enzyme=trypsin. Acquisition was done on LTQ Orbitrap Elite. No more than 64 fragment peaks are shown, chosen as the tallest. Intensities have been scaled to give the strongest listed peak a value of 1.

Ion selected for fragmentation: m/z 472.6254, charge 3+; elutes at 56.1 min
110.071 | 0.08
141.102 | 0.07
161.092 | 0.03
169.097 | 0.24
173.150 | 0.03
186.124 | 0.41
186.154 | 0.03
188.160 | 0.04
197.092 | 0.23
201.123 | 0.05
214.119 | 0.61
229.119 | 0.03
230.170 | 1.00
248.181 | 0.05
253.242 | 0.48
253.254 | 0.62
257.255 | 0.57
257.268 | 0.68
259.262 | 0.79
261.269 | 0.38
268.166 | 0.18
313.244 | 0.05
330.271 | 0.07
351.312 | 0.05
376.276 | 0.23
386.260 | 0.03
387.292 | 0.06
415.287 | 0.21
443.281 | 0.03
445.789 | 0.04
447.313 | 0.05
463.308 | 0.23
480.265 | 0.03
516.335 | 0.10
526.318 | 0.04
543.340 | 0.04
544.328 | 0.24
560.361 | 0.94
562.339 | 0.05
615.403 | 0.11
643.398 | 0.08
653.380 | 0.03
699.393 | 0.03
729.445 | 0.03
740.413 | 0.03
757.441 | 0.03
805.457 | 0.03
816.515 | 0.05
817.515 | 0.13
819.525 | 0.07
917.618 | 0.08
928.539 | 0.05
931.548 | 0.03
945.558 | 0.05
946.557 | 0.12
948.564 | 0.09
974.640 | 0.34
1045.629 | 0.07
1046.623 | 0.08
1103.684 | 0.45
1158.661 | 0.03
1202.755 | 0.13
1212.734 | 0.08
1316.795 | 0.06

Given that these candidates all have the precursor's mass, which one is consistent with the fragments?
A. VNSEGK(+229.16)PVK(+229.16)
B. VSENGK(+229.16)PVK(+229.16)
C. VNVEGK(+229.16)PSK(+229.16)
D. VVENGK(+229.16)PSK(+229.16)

C; VNVEGK(+229.16)PSK(+229.16). Number of matched b and y ions: 4 for A, 2 for B, 9 for C and 6 for D.

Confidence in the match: almost certain, 99%
What each peak is: 186.124 is a2+; 197.092 is b2-NH3+; 214.119 is b2+; 230.170 is cleaved tag; 376.276 is y1+; 463.308 is y2+; 526.318 is internal EGK(+229.16)-H2O; 543.340 is y3-NH3+; 544.328 is internal EGK(+229.16); 560.361 is y3+; 643.398 is internal VEGK(+229.16); 917.618 is y4+; 974.640 is y5+; 1103.684 is y6+; 1202.755 is y7+; 1316.795 is y8+